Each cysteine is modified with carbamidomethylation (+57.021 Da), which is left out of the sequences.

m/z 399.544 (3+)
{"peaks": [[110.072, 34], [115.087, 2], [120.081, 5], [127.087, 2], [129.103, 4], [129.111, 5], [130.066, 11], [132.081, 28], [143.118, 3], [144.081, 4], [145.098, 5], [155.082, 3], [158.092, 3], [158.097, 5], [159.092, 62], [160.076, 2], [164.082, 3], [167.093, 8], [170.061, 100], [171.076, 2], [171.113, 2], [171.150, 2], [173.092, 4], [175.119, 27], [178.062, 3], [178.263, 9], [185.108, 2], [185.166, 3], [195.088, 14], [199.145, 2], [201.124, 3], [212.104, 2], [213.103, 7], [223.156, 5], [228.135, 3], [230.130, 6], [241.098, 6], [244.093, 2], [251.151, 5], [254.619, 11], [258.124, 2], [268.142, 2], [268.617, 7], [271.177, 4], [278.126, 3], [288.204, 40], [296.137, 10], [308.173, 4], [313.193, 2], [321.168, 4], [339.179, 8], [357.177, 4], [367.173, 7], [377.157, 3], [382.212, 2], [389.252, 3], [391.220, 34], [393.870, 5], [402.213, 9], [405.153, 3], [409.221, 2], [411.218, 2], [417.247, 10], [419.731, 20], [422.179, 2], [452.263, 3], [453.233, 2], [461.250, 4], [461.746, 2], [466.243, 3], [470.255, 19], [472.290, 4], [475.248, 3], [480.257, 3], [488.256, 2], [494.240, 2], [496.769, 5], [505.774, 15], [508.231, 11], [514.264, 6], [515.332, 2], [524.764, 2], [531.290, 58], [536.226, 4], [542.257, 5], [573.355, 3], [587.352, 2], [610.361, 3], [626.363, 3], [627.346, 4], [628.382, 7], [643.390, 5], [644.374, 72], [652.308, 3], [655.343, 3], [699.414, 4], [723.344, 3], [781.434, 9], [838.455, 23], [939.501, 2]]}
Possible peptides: {"WATGHLNELR": "very strong, 99%"}
Elemental formula: C53H81N17O15
Calculated monoisotopic mass: 1195.6098 Da
Protein match: Myo-inositol 2-dehydrogenase protein (thuBf, Q2JZ90)
Position in protein: 250-259
Species: Rhizobium etli
Annotation:
y5	644.374
immonium W	159.092
y4	531.290
y2	288.204
immonium H	110.072
y6²⁺	391.220
y1	175.119
y7	838.455
y7²⁺	419.731
y8²⁺	470.255
y9²⁺	505.774
internal GH	195.088
internal TGH	296.137
y3	417.247
y6	781.434
internal GH-CO	167.093
internal ATGH	367.173
y4-NH3	514.264
a2	230.130
precursor-NH3³⁺	393.870
internal HL	251.151
internal HL-CO	223.156
internal AT-CO	145.098
y9-H2O²⁺	496.769
internal AT	173.092
y8-H2O²⁺	461.250
y2-NH3	271.177
internal LNE	357.177
internal GHL	308.173
y5-NH3	627.346
internal TGH-H2O	278.126
internal LN	228.135
y1-NH3	158.092
internal AT-H2O	155.082
y5-H2O	626.363
y8	939.501
internal NE	244.093
y8-NH3²⁺	461.746
y6-H2O²⁺	382.212
internal TGHL	409.221
internal HLNE	494.240
b2	258.124
y7-NH3²⁺	411.218

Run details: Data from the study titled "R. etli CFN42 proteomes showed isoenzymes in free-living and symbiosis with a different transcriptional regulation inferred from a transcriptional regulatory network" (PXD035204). The sample originates from Rhizobium etli CFN 42. The sample: strain: CFN42; material: free-living cells; setting: free-living culture; time: 6 h growth; medium: minimal medium with ammonium chloride and succinate. Digest: trypsin. These are HCD spectra acquired on LTQ.